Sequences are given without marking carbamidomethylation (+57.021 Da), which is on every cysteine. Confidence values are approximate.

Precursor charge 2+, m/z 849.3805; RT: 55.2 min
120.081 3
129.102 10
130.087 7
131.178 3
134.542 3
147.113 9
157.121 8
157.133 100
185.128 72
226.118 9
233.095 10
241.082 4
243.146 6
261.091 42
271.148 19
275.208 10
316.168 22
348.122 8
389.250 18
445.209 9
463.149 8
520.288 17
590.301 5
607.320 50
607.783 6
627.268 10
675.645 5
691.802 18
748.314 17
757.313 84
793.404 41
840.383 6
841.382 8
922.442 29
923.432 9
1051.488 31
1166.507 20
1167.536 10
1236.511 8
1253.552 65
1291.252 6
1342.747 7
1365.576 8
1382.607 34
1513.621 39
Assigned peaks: 147.113 y1; 275.208 y2; 389.250 y3; 520.288 y4; 607.320 y5; 793.404 y6; 922.442 y7; 1051.488 y8; 1166.507 y9; 1253.552 y10; 627.268 y10^2; 1382.607 y11; 691.802 y11^2; 1513.621 y12; 757.313 y12^2; 185.128 b2; 316.168 b3; 445.209 b4; 129.102 y1-H2O; 130.087 y1-NH3; 590.301 y5-NH3; 1236.511 y10-NH3; 1365.576 y11-NH3; 748.314 y12-H2O^2; 157.133 a2; 840.383 prec-H2O^2; 233.095 ME-CO internal; 243.146 NK internal; 261.091 ME internal; 348.122 MES internal; 463.149 MESD internal
ID: AIMESDEEWSMNKK (confident)
Modified residues: none | Calculated mass: 1696.7437 Da | Mass error: +1.6 ppm | Intensity explained: 89% | Protein: CWF19-like protein 2 (CWF19L2, Q2TBE0) | Position in protein: 788-801 | Taxon: Homo sapiens | Neutral mass: 1696.746 Da | Order not shown by the fragments: A1-I2

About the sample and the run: Source organism: Homo sapiens. The sample was digested using trypsin. Fragment ions were generated by HCD.